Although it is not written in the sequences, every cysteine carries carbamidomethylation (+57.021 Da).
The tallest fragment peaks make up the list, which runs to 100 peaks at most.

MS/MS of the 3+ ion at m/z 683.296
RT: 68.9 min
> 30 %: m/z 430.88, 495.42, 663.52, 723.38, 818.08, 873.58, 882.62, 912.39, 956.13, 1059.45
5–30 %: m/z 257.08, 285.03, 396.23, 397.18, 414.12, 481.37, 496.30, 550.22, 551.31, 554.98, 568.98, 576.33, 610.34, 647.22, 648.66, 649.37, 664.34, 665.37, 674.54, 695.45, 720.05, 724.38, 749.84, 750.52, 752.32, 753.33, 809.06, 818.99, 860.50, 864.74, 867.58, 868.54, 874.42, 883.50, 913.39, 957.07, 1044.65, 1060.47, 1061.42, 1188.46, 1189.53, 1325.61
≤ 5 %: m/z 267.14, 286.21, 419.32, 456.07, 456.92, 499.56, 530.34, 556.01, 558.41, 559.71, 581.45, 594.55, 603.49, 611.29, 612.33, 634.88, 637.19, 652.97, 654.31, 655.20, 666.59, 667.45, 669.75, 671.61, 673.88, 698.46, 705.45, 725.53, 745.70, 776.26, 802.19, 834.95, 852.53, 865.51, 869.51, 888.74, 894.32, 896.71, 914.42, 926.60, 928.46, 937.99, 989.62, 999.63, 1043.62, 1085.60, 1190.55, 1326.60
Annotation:
550.22  y4
665.37  y5 +D
752.32  y6 +S
912.39  y7 +C
1059.45  y8 +F
530.34  y8++
1188.46  y9 +E
1325.61  y10 +H
663.52  y10++
720.05  y11++ +I
818.08  y13++ +PV
882.62  y14++ +E
956.13  y15++ +F
285.03  b2 +HF
414.12  b3 +E
610.34  b5 +PV
723.38  b6 +I
860.50  b7 +H
430.88  b7++
989.62  b8 +E
495.42  b8++
568.98  b9++ +F
648.66  b10++ +C
749.84  b12++ +SD
809.06  y13-H2O++
873.58  y14-H2O++
267.14  b2-H2O
396.23  b3-H2O
397.18  b3-H2O 13C
551.31  y4 13C
724.38  b6 13C
753.33  y6 13C
913.39  y7 13C
1060.47  y8 13C
1189.53  y9 13C
1326.60  y10 13C
Candidate: HFEPVIHEFCSDCQSR
ID confidence: 0.99
Elemental formula: C87H126N26O28S2 | Theoretical neutral mass: 2046.8676 Da | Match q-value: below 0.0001 | Protein match: Histidine--tRNA ligase (hisS, A6QHH3) | Observed mass: 2046.866 Da

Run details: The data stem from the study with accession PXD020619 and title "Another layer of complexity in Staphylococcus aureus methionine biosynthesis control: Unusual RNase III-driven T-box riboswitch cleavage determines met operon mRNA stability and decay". Material from Staphylococcus aureus subsp. aureus str. Newman was analysed. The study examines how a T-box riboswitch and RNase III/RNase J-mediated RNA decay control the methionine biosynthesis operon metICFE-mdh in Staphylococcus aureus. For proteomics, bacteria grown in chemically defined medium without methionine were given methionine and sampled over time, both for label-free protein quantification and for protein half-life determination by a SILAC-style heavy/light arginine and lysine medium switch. Proteins were proteolysed with trypsin. Which fragmentation method? CID. Fragment masses are of low resolution, good to about 0.5 m/z.